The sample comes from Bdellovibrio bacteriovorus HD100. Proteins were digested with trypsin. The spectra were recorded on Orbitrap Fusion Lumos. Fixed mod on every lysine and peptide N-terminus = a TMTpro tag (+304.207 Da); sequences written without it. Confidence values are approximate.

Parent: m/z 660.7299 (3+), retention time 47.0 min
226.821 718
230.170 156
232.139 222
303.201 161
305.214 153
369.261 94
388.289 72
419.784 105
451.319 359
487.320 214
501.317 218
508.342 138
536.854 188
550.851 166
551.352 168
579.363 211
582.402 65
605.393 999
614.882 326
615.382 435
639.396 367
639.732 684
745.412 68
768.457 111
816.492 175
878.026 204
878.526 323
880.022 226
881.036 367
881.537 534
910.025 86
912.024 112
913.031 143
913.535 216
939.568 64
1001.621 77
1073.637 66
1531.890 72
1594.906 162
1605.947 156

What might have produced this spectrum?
{"KTYVGAM(+15.99)PGK": "99%"}

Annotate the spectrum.
y1 451.319; y2 508.342; y3 605.393; y3^2 303.201; b1^2 369.261; b2^2 419.784; b3 1001.621; b3^2 501.317; b4^2 550.851; b5^2 579.363; b6^2 614.882; y6-CH4SO 816.492; p-CH4SO^3 639.396; intact tag 305.214; b4^2 13C 551.352; b6^2 13C 615.382; p-CH4SO^3 13C 639.732